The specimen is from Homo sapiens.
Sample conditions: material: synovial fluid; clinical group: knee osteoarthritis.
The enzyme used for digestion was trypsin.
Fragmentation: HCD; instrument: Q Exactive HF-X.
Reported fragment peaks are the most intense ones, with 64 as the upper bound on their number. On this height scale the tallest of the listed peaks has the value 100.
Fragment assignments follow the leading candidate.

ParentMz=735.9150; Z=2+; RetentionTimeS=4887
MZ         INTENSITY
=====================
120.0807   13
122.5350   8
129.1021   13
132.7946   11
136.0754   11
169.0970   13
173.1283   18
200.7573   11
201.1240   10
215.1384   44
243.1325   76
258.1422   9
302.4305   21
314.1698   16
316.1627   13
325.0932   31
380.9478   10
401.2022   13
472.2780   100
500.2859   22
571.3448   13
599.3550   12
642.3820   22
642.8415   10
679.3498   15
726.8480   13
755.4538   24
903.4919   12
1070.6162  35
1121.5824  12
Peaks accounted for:
y4 472.2780
y5 571.3448
y6 642.3820
y7 755.4538
y10 1070.6162
b2 243.1325
b3 314.1698
b4 401.2022
y1-H2O 129.1021
y2-H2O 258.1422
a2 215.1384
internal PA 169.0970
internal PAF 316.1627
internal PAFLA 500.2859
internal PAFLAV 599.3550
Imm-F 120.0807
Putative IDs:
1. LEASPAFLAVPVEK (confidence 99%)
Intensity explained: 69% | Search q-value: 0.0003 | Observed mass: 1469.815 Da